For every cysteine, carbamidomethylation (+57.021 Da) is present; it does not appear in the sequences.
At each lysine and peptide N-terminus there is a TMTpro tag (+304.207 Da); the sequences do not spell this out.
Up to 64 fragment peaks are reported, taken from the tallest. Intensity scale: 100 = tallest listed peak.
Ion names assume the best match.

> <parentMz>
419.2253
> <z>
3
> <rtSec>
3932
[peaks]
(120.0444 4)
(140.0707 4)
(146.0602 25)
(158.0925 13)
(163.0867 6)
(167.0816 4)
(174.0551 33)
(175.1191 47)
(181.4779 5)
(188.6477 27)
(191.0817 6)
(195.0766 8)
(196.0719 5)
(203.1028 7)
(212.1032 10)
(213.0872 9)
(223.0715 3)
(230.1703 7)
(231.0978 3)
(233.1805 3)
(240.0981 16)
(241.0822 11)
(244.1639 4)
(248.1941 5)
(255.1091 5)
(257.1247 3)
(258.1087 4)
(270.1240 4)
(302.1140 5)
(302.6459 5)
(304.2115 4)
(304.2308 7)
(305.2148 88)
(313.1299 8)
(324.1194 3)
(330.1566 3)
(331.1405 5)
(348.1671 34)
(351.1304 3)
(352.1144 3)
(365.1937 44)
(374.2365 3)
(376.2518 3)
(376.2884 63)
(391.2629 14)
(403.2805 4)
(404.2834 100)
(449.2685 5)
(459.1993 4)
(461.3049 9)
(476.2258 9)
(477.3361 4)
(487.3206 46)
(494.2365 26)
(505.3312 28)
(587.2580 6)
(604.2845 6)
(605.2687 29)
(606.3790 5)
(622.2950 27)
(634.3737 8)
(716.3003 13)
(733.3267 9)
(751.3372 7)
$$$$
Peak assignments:
ion	m/z
y1+ +R	175.12
y2+ +W(kyn)	365.19
y3+ +E	494.24
y4+ +Q	622.30
y5+ +E	751.34
b1+ +V	404.28
b2+ +T	505.33
b3+ +E	634.37
y1-NH3+	158.09
y2-NH3+	348.17
y3-H2O+	476.23
y4-H2O+	604.28
y4-NH3+	605.27
y4-H2O++	302.65
y5-H2O+	733.33
b2-H2O+	487.32
a1+	376.29
a2+	477.34
a3+	606.38
internal-TE-CO	203.10
internal-TE-H2O	213.09
internal-TE	231.10
internal-EQ-H2O	240.10
internal-EQ	258.11
whole tag	305.21
Hits:
#1 VTEQEW(kyn)R, probable, 90%
Modifications: oxidation to kynurenine on W6; Elemental formula: C48[13C]7H87N13[15N]2O18; Bond coverage: 6 of 6; Order taken from the database: none

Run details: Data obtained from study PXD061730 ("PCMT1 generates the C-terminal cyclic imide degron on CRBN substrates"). The study covers Homo sapiens and Mus musculus. Conditions of this sample: run type: fraction series; material: hippocampus; tmt channels: wild type and Crbn knockout mice (4 each); fraction: 14. For digestion, trypsin was used. Fragmentation by HCD; spectra measured on Orbitrap Eclipse.